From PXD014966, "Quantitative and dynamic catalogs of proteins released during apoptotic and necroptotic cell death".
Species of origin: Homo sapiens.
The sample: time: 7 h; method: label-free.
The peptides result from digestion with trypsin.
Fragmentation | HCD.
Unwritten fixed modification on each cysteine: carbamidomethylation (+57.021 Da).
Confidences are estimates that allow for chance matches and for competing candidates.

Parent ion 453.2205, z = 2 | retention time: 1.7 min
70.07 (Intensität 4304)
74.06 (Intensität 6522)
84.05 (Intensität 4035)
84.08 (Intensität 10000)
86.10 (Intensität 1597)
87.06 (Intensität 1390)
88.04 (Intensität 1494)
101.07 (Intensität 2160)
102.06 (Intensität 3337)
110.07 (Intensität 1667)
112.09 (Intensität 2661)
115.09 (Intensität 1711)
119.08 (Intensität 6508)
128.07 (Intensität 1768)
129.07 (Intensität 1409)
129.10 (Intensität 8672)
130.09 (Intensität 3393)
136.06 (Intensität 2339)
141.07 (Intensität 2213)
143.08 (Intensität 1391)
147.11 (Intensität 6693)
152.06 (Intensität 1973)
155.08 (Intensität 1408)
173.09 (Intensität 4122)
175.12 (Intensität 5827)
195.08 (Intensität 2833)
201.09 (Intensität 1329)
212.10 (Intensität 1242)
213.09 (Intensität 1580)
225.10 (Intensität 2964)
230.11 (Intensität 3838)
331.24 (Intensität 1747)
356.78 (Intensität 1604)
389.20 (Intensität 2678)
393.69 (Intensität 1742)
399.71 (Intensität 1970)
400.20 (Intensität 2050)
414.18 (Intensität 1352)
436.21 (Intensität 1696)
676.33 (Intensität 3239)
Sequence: TQAENTNK
Assignment confidence: low
Other contenders: TQAETEAR (low)
More than one sequence is compatible with the scan.
Neutral mass: 904.426 Da
Marked peaks under the best match:
70.07 (Intensität 4304) ?
74.06 (Intensität 6522) a1
84.05 (Intensität 4035) imm E-H2O
84.08 (Intensität 10000) imm K-NH3
86.10 (Intensität 1597) ?
87.06 (Intensität 1390) imm N
88.04 (Intensität 1494) ?
101.07 (Intensität 2160) imm Q
102.06 (Intensität 3337) imm E
110.07 (Intensität 1667) ?
112.09 (Intensität 2661) ?
115.09 (Intensität 1711) ?
119.08 (Intensität 6508) ?
128.07 (Intensität 1768) ?
129.07 (Intensität 1409) ?
129.10 (Intensität 8672) y1-H2O
130.09 (Intensität 3393) y1-NH3
136.06 (Intensität 2339) ?
141.07 (Intensität 2213) ?
143.08 (Intensität 1391) ?
147.11 (Intensität 6693) y1
152.06 (Intensität 1973) ?
155.08 (Intensität 1408) ?
173.09 (Intensität 4122) ?
175.12 (Intensität 5827) ?
195.08 (Intensität 2833) ?
201.09 (Intensität 1329) ?
212.10 (Intensität 1242) b2-H2O
213.09 (Intensität 1580) b2-NH3
225.10 (Intensität 2964) ?
230.11 (Intensität 3838) b2
331.24 (Intensität 1747) ?
356.78 (Intensität 1604) ?
389.20 (Intensität 2678) ?
393.69 (Intensität 1742) y7-H2O^2
399.71 (Intensität 1970) ?
400.20 (Intensität 2050) ?
414.18 (Intensität 1352) ?
436.21 (Intensität 1696) ?
676.33 (Intensität 3239) y6